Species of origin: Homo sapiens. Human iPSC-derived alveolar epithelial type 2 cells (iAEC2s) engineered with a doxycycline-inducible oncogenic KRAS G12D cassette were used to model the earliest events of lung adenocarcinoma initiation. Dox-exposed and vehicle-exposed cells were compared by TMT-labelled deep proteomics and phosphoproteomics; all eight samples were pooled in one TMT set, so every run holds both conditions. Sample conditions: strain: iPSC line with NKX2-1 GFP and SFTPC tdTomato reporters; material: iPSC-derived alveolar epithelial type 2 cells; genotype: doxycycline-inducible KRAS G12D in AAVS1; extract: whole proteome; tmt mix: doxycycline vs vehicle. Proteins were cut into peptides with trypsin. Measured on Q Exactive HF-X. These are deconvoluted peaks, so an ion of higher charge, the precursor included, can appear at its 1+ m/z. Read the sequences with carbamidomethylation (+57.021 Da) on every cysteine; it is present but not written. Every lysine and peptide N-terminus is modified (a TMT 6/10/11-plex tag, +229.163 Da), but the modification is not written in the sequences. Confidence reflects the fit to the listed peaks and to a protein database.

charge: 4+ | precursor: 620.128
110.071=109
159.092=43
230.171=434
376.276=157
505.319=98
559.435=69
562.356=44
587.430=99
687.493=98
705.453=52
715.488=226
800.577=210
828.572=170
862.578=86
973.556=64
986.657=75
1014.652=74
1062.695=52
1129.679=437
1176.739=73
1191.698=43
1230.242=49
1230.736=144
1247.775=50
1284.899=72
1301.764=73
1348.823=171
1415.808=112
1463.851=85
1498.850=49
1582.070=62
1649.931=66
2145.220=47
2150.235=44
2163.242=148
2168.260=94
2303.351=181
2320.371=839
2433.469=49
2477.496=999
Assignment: KQLWDTANTVKEK
Assignment confidence: near certain
Formula: C101[13C]16H193N23[15N]4O30
Monoisotopic mass: 2476.4825 Da
Explained intensity: 69%
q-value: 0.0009
Protein match: Glycogen [starch] synthase, muscle (GYS1, P13807)
Position in protein: 387-399
Taxon: Homo sapiens
Precursor neutral mass: 2476.483 Da
Residues the ladder does not order: T9-V10
Ion assignments: 159.092 (W immonium), 230.171 (cleaved tag), 376.276 (y1), 505.319 (y2), 559.435 (a1), 587.430 (b1), 687.493 (a2), 715.488 (b2), 800.577 (a3), 828.572 (b3), 862.578 (y3), 986.657 (a4), 1014.652 (b4), 1062.695 (y5), 1129.679 (b5), 1176.739 (y6), 1230.736 (b6), 1247.775 (y7), 1301.764 (b7), 1348.823 (y8), 1415.808 (b8), 1463.851 (y9), 1498.850 (b9-18), 1649.931 (y10), 2477.496 (p)